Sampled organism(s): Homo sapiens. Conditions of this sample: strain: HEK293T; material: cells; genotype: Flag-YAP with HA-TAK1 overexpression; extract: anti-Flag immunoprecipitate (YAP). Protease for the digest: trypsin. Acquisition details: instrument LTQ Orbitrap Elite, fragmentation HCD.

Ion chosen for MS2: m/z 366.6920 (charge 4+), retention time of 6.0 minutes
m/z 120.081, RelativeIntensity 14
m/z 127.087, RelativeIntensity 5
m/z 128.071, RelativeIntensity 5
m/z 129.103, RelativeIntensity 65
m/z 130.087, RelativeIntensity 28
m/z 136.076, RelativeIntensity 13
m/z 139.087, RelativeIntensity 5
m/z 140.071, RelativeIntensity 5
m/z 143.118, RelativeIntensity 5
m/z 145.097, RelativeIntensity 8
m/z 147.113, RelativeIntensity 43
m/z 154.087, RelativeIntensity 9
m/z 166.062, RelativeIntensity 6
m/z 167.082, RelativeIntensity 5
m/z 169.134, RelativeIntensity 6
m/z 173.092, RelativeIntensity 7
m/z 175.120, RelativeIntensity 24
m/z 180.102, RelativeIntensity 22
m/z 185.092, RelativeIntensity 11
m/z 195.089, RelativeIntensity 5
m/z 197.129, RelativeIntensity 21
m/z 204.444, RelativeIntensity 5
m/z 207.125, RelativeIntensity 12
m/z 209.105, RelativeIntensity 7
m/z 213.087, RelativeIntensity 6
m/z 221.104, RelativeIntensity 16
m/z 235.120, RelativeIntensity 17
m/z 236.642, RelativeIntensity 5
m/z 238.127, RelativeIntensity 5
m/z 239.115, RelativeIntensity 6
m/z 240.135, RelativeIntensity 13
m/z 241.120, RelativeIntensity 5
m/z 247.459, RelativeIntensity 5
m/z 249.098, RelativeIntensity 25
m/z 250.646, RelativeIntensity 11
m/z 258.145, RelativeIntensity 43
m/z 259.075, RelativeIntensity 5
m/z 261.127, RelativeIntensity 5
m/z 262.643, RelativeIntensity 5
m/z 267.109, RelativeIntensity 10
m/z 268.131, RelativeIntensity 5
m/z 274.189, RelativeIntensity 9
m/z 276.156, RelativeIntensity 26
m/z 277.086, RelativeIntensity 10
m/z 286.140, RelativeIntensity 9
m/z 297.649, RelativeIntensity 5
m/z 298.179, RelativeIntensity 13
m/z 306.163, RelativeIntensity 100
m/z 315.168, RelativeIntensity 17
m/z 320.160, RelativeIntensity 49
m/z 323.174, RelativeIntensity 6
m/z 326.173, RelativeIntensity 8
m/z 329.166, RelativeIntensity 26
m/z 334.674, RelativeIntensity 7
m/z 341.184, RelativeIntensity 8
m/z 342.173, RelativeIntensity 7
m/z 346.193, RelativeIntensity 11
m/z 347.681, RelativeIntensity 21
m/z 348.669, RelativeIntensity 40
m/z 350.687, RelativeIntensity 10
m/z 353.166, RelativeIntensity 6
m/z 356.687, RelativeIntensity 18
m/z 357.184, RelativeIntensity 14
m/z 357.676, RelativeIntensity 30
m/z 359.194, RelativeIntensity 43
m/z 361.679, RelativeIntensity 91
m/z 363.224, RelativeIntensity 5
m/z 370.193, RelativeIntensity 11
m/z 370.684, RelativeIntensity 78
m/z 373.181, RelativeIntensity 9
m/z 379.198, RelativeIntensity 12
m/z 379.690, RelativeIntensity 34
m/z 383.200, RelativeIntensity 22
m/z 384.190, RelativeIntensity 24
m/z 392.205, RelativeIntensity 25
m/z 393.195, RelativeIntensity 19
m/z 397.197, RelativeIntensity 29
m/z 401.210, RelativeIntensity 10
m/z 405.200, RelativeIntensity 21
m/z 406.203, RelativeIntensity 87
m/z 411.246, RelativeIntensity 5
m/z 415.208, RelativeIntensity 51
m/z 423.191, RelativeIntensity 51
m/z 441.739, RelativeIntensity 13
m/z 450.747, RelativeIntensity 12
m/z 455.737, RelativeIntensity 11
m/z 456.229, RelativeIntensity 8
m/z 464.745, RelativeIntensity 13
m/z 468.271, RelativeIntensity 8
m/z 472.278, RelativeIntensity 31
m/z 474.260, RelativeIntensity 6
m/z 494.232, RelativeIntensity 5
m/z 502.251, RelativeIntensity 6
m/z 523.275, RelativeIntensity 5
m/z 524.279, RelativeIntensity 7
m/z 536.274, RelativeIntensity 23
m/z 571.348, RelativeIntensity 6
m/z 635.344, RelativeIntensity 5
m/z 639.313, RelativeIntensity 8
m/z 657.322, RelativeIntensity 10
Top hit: EHRPHTAVLM(ox)EK 99%
Formula: C62H102N20O19S | Error: +2.6 ppm | Share of listed intensity explained: 45% | Backbone bonds with an ion: 8 of 11 | Source protein: Tripartite motif-containing protein 26 (TRIM26, Q12899) | Taxon: Homo sapiens
What each peak is: 147.113 y(1), 276.156 y(2), 423.191 y(3), 536.274 y(4), 635.344 y(5), 267.109 b(2), 657.322 b(5), 329.166 b(5)++, 379.690 b(6)++, 415.208 b(7)++, 464.745 b(8)++, 129.103 y(1)-H2O, 130.087 y(1)-NH3, 258.145 y(2)-H2O, 359.194 y(3)-CH4SO, 472.278 y(4)-CH4SO, 571.348 y(5)-CH4SO, 249.098 b(2)-H2O, 405.200 b(3)-H2O, 502.251 b(4)-H2O, 639.313 b(5)-H2O, 320.160 b(5)-H2O++, 370.684 b(6)-H2O++, 406.203 b(7)-H2O++, 455.737 b(8)-H2O++, 456.229 b(8)-NH3++, 239.115 a(2)